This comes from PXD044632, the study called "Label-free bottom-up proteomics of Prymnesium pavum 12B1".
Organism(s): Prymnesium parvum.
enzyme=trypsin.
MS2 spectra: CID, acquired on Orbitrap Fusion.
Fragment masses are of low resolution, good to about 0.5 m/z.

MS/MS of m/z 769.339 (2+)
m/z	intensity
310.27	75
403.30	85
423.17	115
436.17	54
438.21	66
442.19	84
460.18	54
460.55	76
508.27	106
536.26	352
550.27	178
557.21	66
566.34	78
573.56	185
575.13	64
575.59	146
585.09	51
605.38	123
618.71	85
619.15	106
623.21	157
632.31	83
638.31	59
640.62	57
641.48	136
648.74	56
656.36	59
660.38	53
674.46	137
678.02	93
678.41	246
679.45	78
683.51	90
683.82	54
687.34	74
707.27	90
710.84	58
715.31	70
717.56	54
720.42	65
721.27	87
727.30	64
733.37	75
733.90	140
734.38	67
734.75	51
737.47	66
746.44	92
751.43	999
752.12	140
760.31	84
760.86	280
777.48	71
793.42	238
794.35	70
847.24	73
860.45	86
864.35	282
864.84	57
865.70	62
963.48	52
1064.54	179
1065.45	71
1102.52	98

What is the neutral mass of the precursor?
Taking the proton mass 1.00728 off the m/z and then multiplying by 2 gives 1536.663 Da.

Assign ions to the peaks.
ion	m/z
y3 +C[Carbamidomethyl]EK	436.17
y4 +N	550.27
y5 +K	678.41
y6 +D	793.42
y7 +A	864.35
y8 +V	963.48
y9 +T	1064.54
y11²⁺ +GD	619.15
y12²⁺ +E	683.51
y13²⁺ +T	733.90
b6	575.13
b7 +V	674.46
b9 +AD	860.45
b11 +KN	1102.52
y5-H2O	660.38
b6-H2O	557.21
b7-H2O	656.36
b8-H2O	727.30
precursor-H2O²⁺	760.31
y5+i	679.45
y6+i	794.35
y9+i	1065.45

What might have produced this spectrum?
ATEGDTVADKNC[Carbamidomethyl]EK [0.99]